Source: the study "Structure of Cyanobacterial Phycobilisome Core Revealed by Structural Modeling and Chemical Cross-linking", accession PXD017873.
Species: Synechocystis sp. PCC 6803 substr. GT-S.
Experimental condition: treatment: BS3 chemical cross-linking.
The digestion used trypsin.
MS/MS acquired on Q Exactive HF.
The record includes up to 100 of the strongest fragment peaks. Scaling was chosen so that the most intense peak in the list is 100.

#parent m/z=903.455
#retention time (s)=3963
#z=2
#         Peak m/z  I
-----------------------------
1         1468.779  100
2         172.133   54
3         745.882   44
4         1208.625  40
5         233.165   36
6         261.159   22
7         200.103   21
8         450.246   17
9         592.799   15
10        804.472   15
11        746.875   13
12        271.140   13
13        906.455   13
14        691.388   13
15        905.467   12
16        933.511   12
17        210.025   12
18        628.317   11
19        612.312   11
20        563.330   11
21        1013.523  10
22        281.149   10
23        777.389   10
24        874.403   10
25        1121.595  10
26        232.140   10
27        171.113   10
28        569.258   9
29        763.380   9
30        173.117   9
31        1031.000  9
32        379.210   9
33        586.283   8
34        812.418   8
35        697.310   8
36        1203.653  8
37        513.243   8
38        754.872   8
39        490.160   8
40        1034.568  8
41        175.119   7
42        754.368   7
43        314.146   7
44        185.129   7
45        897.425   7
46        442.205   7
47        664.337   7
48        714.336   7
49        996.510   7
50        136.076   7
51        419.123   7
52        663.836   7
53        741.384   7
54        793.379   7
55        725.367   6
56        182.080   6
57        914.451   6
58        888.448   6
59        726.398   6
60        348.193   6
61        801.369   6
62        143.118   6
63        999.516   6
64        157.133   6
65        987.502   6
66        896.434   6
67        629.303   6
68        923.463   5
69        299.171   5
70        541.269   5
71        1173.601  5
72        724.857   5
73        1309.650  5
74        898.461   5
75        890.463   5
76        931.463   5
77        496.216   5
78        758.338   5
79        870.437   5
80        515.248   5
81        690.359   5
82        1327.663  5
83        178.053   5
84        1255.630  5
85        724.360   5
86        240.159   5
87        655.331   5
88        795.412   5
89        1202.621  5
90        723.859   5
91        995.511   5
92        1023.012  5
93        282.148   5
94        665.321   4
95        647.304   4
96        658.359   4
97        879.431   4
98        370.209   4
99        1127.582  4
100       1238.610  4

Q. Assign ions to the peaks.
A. 182.08 y1, 281.15 y2, 793.38 y8, 185.13 b2, 515.25 b5, 586.28 b6, 714.34 b7, 801.37 b8, 914.45 b9, 1013.52 b10, 1127.58 b11, 1255.63 b13, 1202.62 y12-H2O, 569.26 b6-NH3, 697.31 b7-NH3, 896.43 b9-H2O, 897.43 b9-NH3, 995.51 b10-H2O, 996.51 b10-NH3, 1238.61 b13-NH3, 1309.65 b14-NH3, 157.13 a2, 136.08 immonium Y

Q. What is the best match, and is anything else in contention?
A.
  ALTDNAQSLVNGAAQAVY [almost certain, 99%]

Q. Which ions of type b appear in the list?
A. b2, b5, b6, b7, b8, b9, b10, b11 and b13.

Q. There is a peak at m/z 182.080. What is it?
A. Peak m/z 182.080 -> y1: the last residue (Y), charge 1+.